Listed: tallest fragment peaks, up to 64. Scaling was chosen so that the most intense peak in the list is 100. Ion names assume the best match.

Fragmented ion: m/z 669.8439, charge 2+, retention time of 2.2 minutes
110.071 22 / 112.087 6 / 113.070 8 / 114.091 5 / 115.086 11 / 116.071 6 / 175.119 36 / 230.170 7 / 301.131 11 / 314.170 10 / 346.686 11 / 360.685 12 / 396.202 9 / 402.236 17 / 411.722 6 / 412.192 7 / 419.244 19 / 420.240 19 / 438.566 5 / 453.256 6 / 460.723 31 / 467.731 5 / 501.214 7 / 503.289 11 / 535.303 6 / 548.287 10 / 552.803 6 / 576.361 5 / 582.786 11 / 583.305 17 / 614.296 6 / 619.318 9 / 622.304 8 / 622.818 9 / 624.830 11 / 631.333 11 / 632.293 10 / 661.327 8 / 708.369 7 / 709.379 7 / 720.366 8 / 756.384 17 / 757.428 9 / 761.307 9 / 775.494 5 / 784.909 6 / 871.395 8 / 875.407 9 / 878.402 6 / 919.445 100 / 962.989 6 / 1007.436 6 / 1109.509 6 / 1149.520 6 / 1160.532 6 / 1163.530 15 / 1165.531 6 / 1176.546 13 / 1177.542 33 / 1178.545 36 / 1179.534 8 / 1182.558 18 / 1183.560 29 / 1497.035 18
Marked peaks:
  175.119 y1
  419.244 y3
  548.287 y4
  619.318 y5
  756.384 y6
  919.445 y7
  420.240 b1
  583.305 b2
  720.366 b3
  396.202 b4²⁺
  460.723 b5²⁺
  582.786 b7²⁺
  661.327 parent-NH3²⁺
  314.170 internal AEL
  110.071 immonium H
  112.087 immonium R-NH3
Candidate peptides: {"(tmtpro)-DYHAELMR": "secure, 99%"}
Modifications: a TMTpro tag on the N-terminus; Molecular formula: C52[13C]7H92N14[15N]2O17S; Monoisotopic mass: 1337.6723 Da; Error: +0.7 ppm; Cleavages seen: 6 of 7; Protein: Dystonin (DST, Q03001); Residues: 739-746; Neutral mass: 1337.673 Da; Order not shown by the fragments: L6-M7

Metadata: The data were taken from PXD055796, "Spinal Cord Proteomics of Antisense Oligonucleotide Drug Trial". Sample from Homo sapiens. Recorded for this sample: run type: fraction series; material: spinal cord tissue; extract: high-pH reversed-phase peptide fraction; fraction: 54. Proteins were cut into peptides with trypsin. Fragmentation by HCD; spectra measured on Orbitrap Astral.